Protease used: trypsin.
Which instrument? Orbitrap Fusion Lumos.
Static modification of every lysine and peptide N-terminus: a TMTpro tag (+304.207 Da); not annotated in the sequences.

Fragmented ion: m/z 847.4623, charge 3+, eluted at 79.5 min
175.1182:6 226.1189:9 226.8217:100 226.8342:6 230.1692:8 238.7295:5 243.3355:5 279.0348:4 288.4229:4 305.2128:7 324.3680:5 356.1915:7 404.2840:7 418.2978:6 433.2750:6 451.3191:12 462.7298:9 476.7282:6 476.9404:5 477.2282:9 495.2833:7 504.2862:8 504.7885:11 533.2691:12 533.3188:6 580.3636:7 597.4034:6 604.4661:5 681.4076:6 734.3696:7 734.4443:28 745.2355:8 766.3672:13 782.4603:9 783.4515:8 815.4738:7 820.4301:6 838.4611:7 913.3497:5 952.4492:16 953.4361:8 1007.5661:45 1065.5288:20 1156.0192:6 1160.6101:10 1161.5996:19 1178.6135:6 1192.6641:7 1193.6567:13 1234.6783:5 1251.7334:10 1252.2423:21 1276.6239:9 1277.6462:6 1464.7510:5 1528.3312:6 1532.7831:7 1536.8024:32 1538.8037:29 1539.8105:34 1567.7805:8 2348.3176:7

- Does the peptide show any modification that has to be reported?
  Affirmative: oxidation on M2.

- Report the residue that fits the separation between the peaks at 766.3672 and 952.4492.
  A gap of 186.0820 fits tryptophan (W), residue mass 186.0793.

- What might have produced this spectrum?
  1) QM(ox)ADWLIQNIPQTTEK (99%)

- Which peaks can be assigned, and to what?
  305.2128 (intact tag), 356.1915 (int IQN), 433.2750 (b1+), 451.3191 (y1+), 495.2833 (y6-H2O++), 504.2862 (y6++), 580.3636 (y2+), 681.4076 (y3+), 766.3672 (b4+), 782.4603 (y4+), 952.4492 (b5+), 1007.5661 (y6+), 1065.5288 (b6+), 1160.6101 (b7-H2O+), 1161.5996 (b7-NH3+), 1178.6135 (b7+), 1234.6783 (y8+)

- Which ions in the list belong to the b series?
  b1, b4, b5, b6 and b7.

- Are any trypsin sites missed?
  The peptide contains none.

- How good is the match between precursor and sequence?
  By calculation the m/z is 847.4607, which means an error of +1.9 ppm.